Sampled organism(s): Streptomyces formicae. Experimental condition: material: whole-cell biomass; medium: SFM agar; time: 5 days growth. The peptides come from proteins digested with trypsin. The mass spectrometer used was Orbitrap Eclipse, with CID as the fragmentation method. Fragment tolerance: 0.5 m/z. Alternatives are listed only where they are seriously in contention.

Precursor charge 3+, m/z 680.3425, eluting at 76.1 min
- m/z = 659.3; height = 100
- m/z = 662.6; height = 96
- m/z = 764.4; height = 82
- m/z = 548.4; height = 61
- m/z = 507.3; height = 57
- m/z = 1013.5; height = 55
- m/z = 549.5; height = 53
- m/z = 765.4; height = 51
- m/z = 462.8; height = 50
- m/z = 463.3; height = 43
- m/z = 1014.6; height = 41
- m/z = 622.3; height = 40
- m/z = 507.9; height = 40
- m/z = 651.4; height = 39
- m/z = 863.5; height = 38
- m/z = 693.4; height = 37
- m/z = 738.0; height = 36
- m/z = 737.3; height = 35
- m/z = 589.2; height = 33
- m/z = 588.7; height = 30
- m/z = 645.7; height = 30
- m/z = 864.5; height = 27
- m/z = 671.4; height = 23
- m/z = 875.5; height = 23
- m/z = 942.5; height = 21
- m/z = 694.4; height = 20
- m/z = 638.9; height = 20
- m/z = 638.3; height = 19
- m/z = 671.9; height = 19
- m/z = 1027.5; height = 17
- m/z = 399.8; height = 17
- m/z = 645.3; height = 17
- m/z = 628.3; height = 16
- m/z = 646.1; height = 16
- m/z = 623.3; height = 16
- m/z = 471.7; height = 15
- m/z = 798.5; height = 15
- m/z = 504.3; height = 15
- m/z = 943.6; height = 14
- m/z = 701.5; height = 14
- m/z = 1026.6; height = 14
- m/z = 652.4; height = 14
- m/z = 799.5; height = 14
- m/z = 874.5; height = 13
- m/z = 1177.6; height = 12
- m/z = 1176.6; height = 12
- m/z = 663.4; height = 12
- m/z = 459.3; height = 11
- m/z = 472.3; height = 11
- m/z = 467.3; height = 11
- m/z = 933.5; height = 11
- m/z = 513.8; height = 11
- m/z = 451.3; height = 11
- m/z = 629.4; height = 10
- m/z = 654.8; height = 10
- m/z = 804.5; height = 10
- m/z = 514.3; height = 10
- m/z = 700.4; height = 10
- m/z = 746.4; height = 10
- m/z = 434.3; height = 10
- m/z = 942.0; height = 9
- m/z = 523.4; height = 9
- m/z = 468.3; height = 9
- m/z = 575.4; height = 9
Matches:
1) [+304.2071]-FAQFSGAYVAAYM[+15.9949]HR [very high, 99%]
Error: +0.1 ppm | Share of listed intensity explained: 40% | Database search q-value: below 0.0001 | Species: Streptomyces formicae | Neutral mass: 2038.006 Da
Ions assigned:
y3+ +M[+15.9949]HR: 459.3
y4+ +Y: 622.3
y5+ +A: 693.4
y6+ +A: 764.4
y7+ +V: 863.5
y8+ +Y: 1026.6
y8++: 513.8
b2+ +[+304.2071]-FA: 523.4
b3+ +Q: 651.4
b4+ +F: 798.5
b6+ +SG: 942.5
b7+ +A: 1013.5
b7++: 507.3
b8+ +Y: 1176.6
b8++: 589.2
b9++ +V: 638.3
b11-H2O++: 700.4
y4+ isotope: 623.3
b3+ isotope: 652.4
y5+ isotope: 694.4
y6+ isotope: 765.4
b6+ isotope: 943.6
b7+ isotope: 1014.6